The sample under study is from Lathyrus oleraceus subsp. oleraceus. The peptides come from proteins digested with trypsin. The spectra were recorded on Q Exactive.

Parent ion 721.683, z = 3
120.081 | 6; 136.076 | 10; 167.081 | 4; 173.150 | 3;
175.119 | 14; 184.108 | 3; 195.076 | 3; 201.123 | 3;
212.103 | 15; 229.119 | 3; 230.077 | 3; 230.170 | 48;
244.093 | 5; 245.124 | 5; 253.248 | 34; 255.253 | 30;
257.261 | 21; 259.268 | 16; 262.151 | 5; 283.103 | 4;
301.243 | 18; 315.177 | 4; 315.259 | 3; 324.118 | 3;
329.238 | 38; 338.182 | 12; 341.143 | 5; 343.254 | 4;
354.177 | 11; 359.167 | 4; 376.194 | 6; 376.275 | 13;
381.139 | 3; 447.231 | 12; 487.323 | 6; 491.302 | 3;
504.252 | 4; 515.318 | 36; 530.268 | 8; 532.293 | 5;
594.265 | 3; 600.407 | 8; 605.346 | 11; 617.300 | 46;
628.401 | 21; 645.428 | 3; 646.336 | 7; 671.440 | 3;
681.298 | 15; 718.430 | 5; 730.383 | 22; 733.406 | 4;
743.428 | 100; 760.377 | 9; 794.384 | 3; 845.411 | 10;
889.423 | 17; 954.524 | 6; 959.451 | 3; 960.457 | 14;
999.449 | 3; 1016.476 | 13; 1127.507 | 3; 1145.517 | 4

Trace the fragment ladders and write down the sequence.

The precursor at m/z 721.683 with charge 3+ has a neutral mass of 2162.027 Da.

y series, read from the C-terminus, beginning at water plus a proton (19.018):
y1 175.119: +156.101 = R
y2 262.151: +87.032 = S
y3 376.194: +114.043 = N
y4 447.231: +71.037 = A
y5 594.265: +147.034 = M(+15.99)
y6 681.298: +87.033 = S
y7 794.384: +113.086 = L/I
From the final y ion to the full peptide (MH+): 1368.65 = a gap, left open

b ladder (N-terminus first), start = proton (1.007):
b1 329.238: +328.231 = V with the terminal +229.16
b2 515.318: +186.080 = W
b3 628.401: +113.083 = L/I
b4 743.428: +115.027 = D
b6 954.524: +211.096 = tentatively N + P, order unknown

Across the two ladders, b 954.524 to the complement of y 794.384: 415.13 = a gap, left open

What the steps support is (+229.16)-VWLD(211.096 Da)(415.13 Da)LSM(+15.99)ANSR; they leave the rest open. I and L are not distinguished.

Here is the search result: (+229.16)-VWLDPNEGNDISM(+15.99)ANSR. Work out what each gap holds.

- PN: calculated 211.096, observed 211.096
- EGND: calculated 415.134, observed 415.13
The peptide's calculated mass is 2162.027 Da.

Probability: 0.99
Peak annotations: 175.119 (y1) | 262.151 (y2) | 376.194 (y3) | 447.231 (y4) | 594.265 (y5) | 681.298 (y6) | 794.384 (y7) | 329.238 (b1) | 515.318 (b2) | 628.401 (b3) | 743.428 (b4) | 954.524 (b6) | 245.124 (y2-NH3) | 359.167 (y3-NH3) | 530.268 (y5-CH4SO) | 617.300 (y6-CH4SO) | 730.383 (y7-CH4SO) | 845.411 (y8-CH4SO) | 959.451 (y9-CH4SO) | 1016.476 (y10-CH4SO) | 1145.517 (y11-CH4SO) | 301.243 (a1) | 487.323 (a2) | 600.407 (a3) | 341.143 (internal PNE) | 230.170 (cleaved tag)